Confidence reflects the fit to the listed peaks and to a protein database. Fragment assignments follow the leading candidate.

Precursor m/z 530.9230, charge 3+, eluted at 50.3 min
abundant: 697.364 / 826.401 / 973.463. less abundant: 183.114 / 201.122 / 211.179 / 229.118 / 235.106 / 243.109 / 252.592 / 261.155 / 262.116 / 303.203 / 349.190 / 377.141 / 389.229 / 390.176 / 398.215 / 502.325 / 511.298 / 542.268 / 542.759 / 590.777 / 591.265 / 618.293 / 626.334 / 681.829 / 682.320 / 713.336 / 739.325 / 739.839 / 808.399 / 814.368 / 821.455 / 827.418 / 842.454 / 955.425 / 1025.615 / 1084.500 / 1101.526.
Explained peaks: y2 (261.155) | y3 (398.215) | y4 (511.298) | y5 (626.334) | y6 (697.364) | y6 2+ (349.190) | y7 (826.401) | y8 (973.463) | y9 (1101.526) | y11 2+ (681.829) | y12 2+ (739.325) | b2 (229.118) | b5 (618.293) | y7-H2O (808.399) | y9-NH3 (1084.500) | y9-H2O 2+ (542.268) | y9-NH3 2+ (542.759) | a2 (201.122) | NQ internal (243.109) | FN internal (262.116) | FNQ internal (390.176)
Candidate sequences: {"IDFNQFEADIHNK": 0.99}
PTMs: none
Formula: C71H103N19O23
Monoisotopic mass: 1589.7474 Da
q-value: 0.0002
From protein: NADH dehydrogenase [ubiquinone] 1 alpha subcomplex subunit 10, mitochondrial (ND-42, P91929)
Residues: 307-319
Observed mass: 1589.747 Da
Order not fixed by the main ion series: F3-N4, N12-K13

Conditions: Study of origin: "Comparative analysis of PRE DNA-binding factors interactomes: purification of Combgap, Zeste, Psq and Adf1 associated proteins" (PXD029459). This sample is of Drosophila melanogaster origin. The sample: strain: S2 cells; material: nuclear extract; extract: immunoprecipitation eluate. Digestion of the proteins employed trypsin. MS used: Orbitrap Fusion Lumos.